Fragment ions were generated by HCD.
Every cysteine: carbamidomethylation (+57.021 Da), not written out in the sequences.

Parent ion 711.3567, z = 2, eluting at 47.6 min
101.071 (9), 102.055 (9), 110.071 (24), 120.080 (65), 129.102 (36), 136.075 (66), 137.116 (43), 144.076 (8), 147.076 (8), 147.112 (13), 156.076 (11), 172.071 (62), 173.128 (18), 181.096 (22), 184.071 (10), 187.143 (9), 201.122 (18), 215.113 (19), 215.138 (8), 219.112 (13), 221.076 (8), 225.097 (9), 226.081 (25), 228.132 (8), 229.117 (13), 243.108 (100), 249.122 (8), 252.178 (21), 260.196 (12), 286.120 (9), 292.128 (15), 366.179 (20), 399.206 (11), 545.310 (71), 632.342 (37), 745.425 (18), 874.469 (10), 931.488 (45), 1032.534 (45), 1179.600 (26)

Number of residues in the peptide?
14 residues.

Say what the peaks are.
y1 147.112
y2 260.196
y5 545.310
y6 632.342
y7 745.425
y8 874.469
y9 931.488
y10 1032.534
y11 1179.600
b2 172.071
b3 243.108
y1-H2O 129.102
b3-H2O 225.097
b3-NH3 226.081
a2 144.076
a3 215.113
IS-CO internal 173.128
IS internal 201.122
AF internal 219.112
FT internal 249.122
PGM internal 286.120
PGMI internal 399.206
imm E 102.055
imm F 120.080

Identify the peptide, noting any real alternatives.
NGAFTGEISPGMIK (0.99)

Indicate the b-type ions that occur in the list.
b2 and b3.

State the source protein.
Triosephosphate isomerase (TPI1, P60174), residues 72 to 85.

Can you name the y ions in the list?
y1, y2, y5, y6, y7, y8, y9, y10 and y11.

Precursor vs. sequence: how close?
The calculated m/z equals 711.3583; accordingly, the error equals -2.3 ppm.